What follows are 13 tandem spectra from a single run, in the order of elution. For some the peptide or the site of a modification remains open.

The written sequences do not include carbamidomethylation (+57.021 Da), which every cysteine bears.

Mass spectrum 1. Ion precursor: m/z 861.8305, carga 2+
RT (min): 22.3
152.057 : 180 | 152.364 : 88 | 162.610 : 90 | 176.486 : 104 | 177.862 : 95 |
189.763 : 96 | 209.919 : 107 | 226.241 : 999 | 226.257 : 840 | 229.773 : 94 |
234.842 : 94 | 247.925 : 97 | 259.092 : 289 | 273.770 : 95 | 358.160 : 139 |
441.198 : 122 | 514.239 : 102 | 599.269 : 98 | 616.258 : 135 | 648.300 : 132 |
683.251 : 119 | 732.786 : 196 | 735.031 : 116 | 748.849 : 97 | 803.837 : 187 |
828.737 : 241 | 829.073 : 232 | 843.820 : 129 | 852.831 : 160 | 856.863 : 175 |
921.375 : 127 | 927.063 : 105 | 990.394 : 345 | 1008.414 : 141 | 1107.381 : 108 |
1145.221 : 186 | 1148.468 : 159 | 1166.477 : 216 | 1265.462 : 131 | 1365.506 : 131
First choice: EEVTGTSS[Phospho]GM[Oxidation]GGETER
Confidence: 0.65
Other possibilities: none
Peak identities: 648.300 -> y(6), 1365.506 -> y(13), 683.251 -> y(13)^2+, 732.786 -> y(14)^2+, 259.092 -> b(2), 358.160 -> b(3), 921.375 -> y(9)-98, 1008.414 -> y(10)-98, 1166.477 -> y(12)-98, 441.198 -> b(4)-18, 599.269 -> b(6)-18, 852.831 -> parent-18^2+

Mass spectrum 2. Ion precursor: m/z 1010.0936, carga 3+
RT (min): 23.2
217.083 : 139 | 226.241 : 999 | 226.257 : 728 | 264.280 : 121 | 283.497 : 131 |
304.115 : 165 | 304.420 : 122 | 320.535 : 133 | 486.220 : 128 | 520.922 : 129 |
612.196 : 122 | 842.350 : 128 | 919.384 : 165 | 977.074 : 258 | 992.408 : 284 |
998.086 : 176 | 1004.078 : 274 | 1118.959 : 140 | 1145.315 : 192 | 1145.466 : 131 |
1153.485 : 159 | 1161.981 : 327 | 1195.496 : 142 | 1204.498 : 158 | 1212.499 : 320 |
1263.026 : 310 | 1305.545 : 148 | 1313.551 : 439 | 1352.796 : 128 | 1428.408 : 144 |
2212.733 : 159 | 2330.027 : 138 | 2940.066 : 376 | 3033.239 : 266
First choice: TDSVTTTSDNNGSSSASATTSHGAENSDGNR
Confidence: 0.60
Other possibilities: none
Peak identities: 919.384 -> y(9), 1161.981 -> y(24)^2+, 1212.499 -> y(25)^2+, 1263.026 -> y(26)^2+, 1313.551 -> y(27)^2+, 217.083 -> b(2), 304.115 -> b(3), 486.220 -> b(5)-18

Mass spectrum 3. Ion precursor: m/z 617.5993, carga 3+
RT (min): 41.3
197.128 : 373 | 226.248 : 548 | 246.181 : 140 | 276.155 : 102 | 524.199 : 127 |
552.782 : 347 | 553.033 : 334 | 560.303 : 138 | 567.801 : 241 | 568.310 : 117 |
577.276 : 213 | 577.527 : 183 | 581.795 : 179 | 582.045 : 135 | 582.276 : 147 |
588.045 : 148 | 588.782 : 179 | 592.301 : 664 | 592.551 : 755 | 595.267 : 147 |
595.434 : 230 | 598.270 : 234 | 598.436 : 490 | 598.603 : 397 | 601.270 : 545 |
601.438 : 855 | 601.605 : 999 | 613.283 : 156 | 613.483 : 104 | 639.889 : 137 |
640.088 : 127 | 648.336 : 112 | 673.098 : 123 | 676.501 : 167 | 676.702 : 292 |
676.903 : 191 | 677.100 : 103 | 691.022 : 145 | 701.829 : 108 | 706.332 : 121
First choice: no reliable match

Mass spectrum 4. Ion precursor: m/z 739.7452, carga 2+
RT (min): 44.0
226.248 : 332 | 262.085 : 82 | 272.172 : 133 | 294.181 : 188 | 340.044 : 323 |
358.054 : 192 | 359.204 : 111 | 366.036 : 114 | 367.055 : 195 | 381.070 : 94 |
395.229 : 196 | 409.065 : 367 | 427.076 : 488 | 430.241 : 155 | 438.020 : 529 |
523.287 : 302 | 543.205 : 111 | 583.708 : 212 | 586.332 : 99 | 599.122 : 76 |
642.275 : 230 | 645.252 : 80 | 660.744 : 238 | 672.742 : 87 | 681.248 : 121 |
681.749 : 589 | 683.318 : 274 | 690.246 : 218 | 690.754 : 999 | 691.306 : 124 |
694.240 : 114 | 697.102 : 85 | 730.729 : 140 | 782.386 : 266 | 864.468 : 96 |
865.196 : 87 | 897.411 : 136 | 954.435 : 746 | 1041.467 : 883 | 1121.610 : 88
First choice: no confident match

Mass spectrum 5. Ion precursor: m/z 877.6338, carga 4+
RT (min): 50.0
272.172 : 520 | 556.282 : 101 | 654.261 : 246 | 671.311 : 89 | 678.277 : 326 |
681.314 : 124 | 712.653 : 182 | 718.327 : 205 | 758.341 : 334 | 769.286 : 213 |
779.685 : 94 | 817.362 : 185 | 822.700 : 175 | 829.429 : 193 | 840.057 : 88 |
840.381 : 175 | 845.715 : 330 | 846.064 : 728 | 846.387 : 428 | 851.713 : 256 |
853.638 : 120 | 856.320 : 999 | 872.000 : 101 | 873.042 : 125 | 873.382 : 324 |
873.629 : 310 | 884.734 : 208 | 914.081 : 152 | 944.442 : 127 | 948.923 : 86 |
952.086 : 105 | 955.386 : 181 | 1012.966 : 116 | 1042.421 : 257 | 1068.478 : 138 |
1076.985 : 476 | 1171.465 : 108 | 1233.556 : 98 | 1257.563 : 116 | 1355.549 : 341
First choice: unknown

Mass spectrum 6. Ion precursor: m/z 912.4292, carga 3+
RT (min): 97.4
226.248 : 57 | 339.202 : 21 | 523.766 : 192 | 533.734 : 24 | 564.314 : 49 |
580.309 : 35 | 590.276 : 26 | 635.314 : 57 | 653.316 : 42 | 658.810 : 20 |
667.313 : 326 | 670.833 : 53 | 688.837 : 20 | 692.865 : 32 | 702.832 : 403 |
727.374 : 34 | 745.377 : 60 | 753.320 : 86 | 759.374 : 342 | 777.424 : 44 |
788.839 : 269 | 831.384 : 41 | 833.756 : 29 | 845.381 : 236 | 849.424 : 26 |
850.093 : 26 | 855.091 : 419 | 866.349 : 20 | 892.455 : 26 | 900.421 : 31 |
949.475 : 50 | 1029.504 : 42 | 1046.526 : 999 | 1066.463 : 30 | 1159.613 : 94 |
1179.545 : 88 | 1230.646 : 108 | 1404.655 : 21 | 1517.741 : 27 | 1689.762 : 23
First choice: no reliable match

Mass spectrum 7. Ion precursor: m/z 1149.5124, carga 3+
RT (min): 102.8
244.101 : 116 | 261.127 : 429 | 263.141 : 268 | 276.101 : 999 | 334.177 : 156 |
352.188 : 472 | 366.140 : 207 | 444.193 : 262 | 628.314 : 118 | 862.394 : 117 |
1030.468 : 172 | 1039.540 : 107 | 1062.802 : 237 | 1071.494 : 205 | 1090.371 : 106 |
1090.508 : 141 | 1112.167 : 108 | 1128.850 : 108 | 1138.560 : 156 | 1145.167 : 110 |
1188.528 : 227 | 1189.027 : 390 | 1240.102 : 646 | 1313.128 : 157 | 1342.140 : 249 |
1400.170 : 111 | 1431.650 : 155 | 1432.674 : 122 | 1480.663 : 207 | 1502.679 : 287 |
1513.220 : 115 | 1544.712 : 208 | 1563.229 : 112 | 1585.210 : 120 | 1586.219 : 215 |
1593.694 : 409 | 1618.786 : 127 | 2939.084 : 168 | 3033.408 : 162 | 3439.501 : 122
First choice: unassigned

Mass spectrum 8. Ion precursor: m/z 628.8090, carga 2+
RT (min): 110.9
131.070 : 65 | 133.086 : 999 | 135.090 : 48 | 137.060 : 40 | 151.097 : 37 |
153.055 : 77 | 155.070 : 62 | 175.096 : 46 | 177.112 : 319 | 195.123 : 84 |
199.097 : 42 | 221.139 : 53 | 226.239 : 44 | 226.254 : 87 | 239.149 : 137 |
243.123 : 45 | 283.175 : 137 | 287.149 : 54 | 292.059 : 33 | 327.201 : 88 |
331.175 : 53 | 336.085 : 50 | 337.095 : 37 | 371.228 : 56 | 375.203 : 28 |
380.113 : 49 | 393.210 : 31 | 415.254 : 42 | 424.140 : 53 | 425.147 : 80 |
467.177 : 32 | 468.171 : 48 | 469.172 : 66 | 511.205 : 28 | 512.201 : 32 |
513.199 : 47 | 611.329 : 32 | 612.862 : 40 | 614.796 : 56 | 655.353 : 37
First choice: no peptide assigned

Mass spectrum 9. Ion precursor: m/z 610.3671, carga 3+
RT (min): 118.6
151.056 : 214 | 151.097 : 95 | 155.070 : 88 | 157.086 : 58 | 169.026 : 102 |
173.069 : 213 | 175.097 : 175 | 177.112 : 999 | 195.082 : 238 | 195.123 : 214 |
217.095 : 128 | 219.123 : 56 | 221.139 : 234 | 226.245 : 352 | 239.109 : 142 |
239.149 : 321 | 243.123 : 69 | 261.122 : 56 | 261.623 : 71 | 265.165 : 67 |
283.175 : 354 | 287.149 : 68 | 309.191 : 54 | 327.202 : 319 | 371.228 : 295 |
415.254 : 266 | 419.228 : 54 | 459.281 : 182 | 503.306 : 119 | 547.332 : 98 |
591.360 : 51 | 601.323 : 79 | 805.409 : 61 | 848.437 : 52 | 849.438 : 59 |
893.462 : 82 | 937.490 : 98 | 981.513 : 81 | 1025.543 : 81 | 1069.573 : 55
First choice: unassigned

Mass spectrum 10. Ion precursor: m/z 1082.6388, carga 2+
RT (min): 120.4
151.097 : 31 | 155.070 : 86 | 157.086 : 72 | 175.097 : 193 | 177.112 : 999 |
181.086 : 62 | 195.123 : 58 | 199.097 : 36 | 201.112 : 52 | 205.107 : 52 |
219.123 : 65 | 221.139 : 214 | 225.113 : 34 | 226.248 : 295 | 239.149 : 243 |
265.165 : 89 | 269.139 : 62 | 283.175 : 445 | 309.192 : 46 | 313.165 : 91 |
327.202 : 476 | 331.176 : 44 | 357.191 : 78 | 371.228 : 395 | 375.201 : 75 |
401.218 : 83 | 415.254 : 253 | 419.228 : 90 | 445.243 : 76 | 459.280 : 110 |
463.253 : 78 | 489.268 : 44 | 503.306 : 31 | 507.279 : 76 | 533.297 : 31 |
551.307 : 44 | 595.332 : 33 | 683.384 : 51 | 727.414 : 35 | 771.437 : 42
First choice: no confident match

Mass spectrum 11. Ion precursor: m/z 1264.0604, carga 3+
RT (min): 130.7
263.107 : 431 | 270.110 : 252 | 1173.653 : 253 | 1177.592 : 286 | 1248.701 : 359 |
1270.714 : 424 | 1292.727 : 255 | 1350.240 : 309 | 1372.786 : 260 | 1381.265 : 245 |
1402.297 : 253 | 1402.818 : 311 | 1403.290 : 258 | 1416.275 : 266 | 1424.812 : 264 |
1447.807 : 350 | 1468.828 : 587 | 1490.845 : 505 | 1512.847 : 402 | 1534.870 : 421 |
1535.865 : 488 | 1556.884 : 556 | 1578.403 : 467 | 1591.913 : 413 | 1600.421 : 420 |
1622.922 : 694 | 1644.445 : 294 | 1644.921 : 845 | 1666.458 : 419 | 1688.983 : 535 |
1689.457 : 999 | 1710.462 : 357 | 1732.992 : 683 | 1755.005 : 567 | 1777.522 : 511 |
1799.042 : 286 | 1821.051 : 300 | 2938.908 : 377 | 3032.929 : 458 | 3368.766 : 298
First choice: none found

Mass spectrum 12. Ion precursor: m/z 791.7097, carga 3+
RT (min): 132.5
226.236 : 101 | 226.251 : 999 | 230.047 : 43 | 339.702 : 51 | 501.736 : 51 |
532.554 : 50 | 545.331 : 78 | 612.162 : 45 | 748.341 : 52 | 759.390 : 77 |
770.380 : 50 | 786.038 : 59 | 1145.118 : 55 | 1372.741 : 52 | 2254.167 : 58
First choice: no reliable match

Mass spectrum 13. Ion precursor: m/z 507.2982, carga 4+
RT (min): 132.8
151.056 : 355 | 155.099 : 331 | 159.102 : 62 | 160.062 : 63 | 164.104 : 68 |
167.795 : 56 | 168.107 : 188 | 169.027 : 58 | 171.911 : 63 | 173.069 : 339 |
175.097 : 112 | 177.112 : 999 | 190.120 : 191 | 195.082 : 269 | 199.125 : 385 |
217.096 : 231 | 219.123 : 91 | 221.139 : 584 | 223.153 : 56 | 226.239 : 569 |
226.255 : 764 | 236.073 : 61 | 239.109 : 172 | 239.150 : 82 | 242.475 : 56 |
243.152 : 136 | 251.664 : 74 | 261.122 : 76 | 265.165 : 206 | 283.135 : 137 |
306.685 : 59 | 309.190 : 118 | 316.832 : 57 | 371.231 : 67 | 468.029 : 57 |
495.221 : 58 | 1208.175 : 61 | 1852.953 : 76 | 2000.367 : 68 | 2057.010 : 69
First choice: unidentified

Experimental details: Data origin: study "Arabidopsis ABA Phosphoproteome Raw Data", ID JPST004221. Taxonomy: Arabidopsis thaliana. Phosphopeptides enriched by HAMMOC (hydroxy acid-modified metal oxide chromatography); label-free quantification by data-dependent acquisition on a Q Exactive. Recorded for this sample: strain: Col-0; genotype: wild type; material: root; treatment: abscisic acid (ABA); dose: 50 µM; time: 0 min; extract: phosphopeptide enrichment (HAMMOC). Cleaved with trypsin. Acquired on Q Exactive with HCD.